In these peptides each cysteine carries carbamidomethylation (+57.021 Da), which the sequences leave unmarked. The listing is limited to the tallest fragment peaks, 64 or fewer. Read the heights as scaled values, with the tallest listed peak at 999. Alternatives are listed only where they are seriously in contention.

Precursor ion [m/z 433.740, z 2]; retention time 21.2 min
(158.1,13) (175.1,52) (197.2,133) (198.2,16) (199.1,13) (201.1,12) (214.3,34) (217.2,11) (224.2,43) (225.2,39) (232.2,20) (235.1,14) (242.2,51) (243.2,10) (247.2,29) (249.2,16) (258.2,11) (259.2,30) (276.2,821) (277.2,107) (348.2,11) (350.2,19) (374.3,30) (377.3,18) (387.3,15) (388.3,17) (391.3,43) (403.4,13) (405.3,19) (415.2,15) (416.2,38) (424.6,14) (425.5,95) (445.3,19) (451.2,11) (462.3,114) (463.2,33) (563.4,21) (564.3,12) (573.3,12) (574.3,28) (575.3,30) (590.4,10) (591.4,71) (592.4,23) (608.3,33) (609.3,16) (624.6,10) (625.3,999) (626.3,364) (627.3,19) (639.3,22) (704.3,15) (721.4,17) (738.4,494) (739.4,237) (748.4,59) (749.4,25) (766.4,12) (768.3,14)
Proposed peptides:
1) KIYADTR [0.99]
Modified residues: none
Calculated mass: 865.4658 Da
Bonds covered: 6 of 6
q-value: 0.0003
Measured neutral mass: 865.465 Da
Order not shown by the fragments: none
Assignments:
mz,ion
175.1,y1
214.3,a2
224.2,b2-H2O
242.2,b2
259.2,y2-NH3
276.2,y2
391.3,y3
462.3,y4
463.2,y4 iso1
563.4,a5
574.3,b5-NH3
591.4,b5
592.4,b5 iso1
608.3,y5-NH3
609.3,y5-NH3 iso1
625.3,y5
626.3,y5 iso1
738.4,y6
739.4,y6 iso1

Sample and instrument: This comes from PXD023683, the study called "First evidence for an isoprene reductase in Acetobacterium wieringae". The sample: organism: enrichment culture (Acetobacterium wieringae and Comamonas sp.); material: cells; medium: H2/bicarbonate minimal medium; treatment: isoprene; time: 10 days. Enzyme: trypsin. The peptide ions were fragmented by HCD; the mass spectrometer was Orbitrap Fusion Lumos. Fragment masses are of low resolution, good to about 0.5 m/z.